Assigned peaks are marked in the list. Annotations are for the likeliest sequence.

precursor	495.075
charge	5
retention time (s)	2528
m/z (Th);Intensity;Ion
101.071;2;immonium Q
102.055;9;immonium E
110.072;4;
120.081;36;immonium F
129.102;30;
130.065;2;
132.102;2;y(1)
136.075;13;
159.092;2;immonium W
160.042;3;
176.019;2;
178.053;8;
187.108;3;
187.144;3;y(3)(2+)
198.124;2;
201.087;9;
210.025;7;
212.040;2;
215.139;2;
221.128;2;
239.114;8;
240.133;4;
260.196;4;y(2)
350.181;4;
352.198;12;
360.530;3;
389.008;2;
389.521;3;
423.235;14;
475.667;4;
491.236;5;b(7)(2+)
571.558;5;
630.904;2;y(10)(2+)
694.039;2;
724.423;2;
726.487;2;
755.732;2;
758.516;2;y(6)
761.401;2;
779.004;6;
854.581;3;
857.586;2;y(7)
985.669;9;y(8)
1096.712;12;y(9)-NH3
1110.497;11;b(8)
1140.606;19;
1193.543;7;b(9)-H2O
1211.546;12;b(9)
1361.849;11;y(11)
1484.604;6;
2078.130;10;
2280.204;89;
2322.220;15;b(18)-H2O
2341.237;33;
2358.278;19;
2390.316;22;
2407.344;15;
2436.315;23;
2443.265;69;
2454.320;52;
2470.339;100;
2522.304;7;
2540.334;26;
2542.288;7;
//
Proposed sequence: KM(+15.99)REWFSETFQKVKEKLKI - very high, 98%
Calculated mass: 2470.3406 Da | Cleavages seen: 9 of 18 | Source protein: Apolipoprotein C-I (APOC1, P02654) | Location: 63-81 | Species: Homo sapiens | Order not shown by the fragments: K1-S7, F10-Q11, K14-K16

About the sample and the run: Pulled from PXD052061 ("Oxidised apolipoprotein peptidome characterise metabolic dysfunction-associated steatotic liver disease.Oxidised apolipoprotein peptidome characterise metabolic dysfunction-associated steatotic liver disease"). The sample under study is from Homo sapiens. Experimental condition: material: serum. Protease: none. Measured on Q Exactive.